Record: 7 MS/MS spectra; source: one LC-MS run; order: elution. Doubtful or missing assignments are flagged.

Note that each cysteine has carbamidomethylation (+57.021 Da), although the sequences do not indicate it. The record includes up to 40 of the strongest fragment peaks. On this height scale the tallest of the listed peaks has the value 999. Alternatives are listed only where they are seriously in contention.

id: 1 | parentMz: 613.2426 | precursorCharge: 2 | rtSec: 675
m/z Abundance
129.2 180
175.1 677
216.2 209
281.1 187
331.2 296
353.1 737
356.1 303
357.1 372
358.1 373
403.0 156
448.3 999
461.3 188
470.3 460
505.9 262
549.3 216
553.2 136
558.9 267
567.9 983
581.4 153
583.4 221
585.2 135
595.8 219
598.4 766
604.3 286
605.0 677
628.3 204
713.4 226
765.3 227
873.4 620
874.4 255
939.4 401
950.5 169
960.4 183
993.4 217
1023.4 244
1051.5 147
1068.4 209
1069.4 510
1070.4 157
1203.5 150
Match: no reliable match

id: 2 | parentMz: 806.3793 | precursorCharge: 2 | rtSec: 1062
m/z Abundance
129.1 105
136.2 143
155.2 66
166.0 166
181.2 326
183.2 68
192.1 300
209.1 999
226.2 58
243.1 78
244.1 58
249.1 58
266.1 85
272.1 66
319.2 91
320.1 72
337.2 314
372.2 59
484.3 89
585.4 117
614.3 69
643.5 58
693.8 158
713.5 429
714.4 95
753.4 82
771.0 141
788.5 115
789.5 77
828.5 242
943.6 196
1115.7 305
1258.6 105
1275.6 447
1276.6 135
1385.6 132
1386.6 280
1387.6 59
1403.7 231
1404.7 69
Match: AHQCGDDDKTRPLV
Probability correct: 0.99
Close rivals: none
Modifications: only the fixed ones | Share of listed intensity explained: 71% | Protein: Telomerase RNA component interacting RNase (TRIR, Q9BQ61) | Position in protein: 162-175
Fragment matches:
| m/z | ion |
|---|---|
| 209.1 | b2 |
| 1275.6 | y11 |
| 713.5 | y6 |
| 181.2 | a2 |
| 337.2 | b3 |
| 1115.7 | y10 |
| 1386.6 | y12-NH3 |
| 828.5 | y7 |
| 1403.7 | y12 |
| 943.6 | y8 |
| 771.0 | y13(2+) |
| 1276.6 | y11 isotope |
| 1385.6 | y12-H2O |
| 585.4 | y5 |
| 1258.6 | y11-NH3 |
| 714.4 | y6 isotope |
| 319.2 | b3-H2O |
| 484.3 | y4 |
| 1404.7 | y12 isotope |
| 1387.6 | y12-NH3 isotope |

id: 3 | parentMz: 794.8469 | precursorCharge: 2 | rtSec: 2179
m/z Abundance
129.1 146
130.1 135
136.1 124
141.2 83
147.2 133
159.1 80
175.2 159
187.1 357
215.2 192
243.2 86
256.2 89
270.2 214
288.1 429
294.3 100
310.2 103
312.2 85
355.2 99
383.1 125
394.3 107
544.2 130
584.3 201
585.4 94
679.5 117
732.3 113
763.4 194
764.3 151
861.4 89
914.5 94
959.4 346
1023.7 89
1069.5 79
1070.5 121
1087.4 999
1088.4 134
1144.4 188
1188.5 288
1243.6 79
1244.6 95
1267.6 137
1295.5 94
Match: ADTLTPEECQQFK plus a sodium ion in place of a proton (+21.982 Da), site not determined
Probability correct: 0.90
Close rivals: none
Protein: Septin-7 (SEPTIN7, Q16181) | Position in protein: 196-208
Fragment matches:
| m/z | ion |
|---|---|
| 1087.4 | y8 |
| 288.1 | b3 |
| 187.1 | b2 |
| 1188.5 | y9 |
| 270.2 | b3-H2O |
| 129.1 | y1-H2O |
| 1088.4 | y8 isotope |
| 147.2 | y1 |
| 544.2 | y8(2+) |
| 383.1 | b4-H2O |
| 1070.5 | y8-NH3 |
| 294.3 | y2 |
| 1295.5 | b11 |
| 861.4 | y6 |
| 159.1 | a2 |
| 1069.5 | y8-H2O |

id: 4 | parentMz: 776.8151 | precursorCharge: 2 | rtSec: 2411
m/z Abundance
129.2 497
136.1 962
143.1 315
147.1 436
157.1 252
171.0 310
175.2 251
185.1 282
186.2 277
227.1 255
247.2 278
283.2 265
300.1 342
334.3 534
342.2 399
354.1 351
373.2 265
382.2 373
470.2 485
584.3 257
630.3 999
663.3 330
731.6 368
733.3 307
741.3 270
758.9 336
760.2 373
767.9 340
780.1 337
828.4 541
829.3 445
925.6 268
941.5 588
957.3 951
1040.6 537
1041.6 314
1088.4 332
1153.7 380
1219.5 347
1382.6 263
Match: AVYMMPTEGDDSSK and a sodium ion in place of a proton (+21.982 Da), position not fixed by the fragments
Probability correct: 0.90
Close rivals: none
Protein: Ubiquitin carboxyl-terminal hydrolase 7 (USP7, Q93009) | Position in protein: 241-254
Fragment matches:
| m/z | ion |
|---|---|
| 630.3 | y6 |
| 136.1 | immonium Y |
| 957.3 | y9 |
| 334.3 | b3 |
| 129.2 | y1-H2O |
| 147.1 | y1 |
| 1219.5 | y11 |
| 767.9 | precursor-H2O(2+) |
| 1088.4 | y10 |
| 143.1 | a2 |
| 171.0 | b2 |
| 741.3 | y7-H2O or y13(2+) |
| 1382.6 | y12 |

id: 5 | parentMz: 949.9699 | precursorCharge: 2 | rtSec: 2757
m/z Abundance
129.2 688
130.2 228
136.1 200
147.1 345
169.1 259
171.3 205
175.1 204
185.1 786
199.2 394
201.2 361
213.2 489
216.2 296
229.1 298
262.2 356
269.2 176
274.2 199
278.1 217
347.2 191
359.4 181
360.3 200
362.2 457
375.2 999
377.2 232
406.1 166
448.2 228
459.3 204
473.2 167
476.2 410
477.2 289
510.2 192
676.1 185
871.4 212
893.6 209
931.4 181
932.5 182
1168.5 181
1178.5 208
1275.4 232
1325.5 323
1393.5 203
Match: IVFSGNLFQHQEDSKK plus a sodium ion in place of a proton (+21.982 Da), site not determined
Probability correct: 0.40
Close rivals: none
Fragment matches:
| m/z | ion |
|---|---|
| 185.1 | a2 |
| 129.2 | y1-H2O |
| 213.2 | b2 |
| 362.2 | y3 |
| 147.1 | y1 |
| 893.6 | y7 or y15(2+) |
| 459.3 | y4-H2O |
| 360.3 | b3 |
| 1168.5 | y9 |

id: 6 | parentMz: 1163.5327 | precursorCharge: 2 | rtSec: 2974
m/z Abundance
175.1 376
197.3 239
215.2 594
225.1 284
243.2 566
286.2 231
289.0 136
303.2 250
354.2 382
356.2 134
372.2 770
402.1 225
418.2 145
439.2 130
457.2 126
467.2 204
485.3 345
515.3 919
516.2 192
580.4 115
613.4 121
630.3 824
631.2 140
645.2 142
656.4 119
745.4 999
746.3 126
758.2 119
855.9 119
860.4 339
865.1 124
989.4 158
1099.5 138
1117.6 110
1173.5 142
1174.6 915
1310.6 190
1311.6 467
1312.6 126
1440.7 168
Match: EIELLCQEHGQEN(+0.98)DDLVQR
Probability correct: 0.98
Close rivals: none
Modifications: deamidation on N13 | Share of listed intensity explained: 88% | Protein: Microtubule-associated protein RP/EB family member 2 (MAPRE2, Q15555) | Position in protein: 274-292
Fragment matches:
| m/z | ion |
|---|---|
| 745.4 | y6 |
| 515.3 | y4 |
| 1174.6 | y10 |
| 630.3 | y5 |
| 372.2 | b3 |
| 215.2 | a2 |
| 243.2 | b2 |
| 1311.6 | y11 |
| 354.2 | b3-H2O |
| 175.1 | y1 |
| 485.3 | b4 |
| 860.4 | y7 |
| 225.1 | b2-H2O |
| 303.2 | y2 |
| 286.2 | y2-NH3 |
| 467.2 | b4-H2O |
| 516.2 | y4 isotope |
| 1440.7 | y12 |
| 989.4 | y8 |
| 631.2 | y5 isotope |
| 1099.5 | y9-H2O or y18(2+) |
| 457.2 | a4 |
| 1312.6 | y11 isotope |
| 746.3 | y6 isotope |
| 865.1 | y14(2+) |
| 613.4 | y5-NH3 |
| 855.9 | y14-H2O(2+) |
| 758.2 | b6 |
| 656.4 | y11(2+) |
| 580.4 | b5-H2O |
| 1117.6 | y9 |

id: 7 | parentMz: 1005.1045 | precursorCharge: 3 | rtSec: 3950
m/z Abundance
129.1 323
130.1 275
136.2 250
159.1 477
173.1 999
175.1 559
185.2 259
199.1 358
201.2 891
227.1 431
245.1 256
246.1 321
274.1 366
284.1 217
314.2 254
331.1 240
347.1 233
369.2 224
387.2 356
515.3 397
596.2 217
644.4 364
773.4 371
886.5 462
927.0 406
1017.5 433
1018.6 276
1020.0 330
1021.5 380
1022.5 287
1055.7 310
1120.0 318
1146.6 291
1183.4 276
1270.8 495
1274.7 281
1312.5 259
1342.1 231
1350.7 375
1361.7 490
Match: SLLCGEDEAADENPESQEMLEEQLVR with a sodium ion in place of a proton (+21.982 Da); the site is not settled
Probability correct: 0.90
Close rivals: none
Protein: Exportin-5 (XPO5, Q9HAV4) | Position in protein: 938-963
Fragment matches:
| m/z | ion |
|---|---|
| 173.1 | a2 |
| 201.2 | b2 |
| 175.1 | y1 |
| 1270.8 | y22(2+) |
| 1361.7 | y11 |
| 886.5 | y7 |
| 1017.5 | y8 |
| 927.0 | y15(2+) |
| 515.3 | y4 |
| 1350.7 | y23(2+) |
| 773.4 | y6 |
| 274.1 | y2 |
| 644.4 | y5 |
| 387.2 | y3 |
| 1020.0 | y17(2+) |
| 1120.0 | y19(2+) |
| 1055.7 | y18(2+) |
| 1146.6 | y9 |
| 1274.7 | y10 |
| 1018.6 | y8 isotope |
| 314.2 | b3 |
| 331.1 | b6(2+) |
| 369.2 | y3-H2O |

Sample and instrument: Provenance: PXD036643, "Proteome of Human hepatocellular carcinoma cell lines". The sample analysed here came from Homo sapiens. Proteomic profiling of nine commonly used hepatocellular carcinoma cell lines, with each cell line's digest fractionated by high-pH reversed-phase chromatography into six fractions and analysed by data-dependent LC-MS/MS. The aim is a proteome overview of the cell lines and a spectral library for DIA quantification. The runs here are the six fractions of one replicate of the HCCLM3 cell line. enzyme=trypsin. Instrument = Q Exactive HF; fragmentation = HCD. The fragment scans are low resolution (about ±0.5 m/z).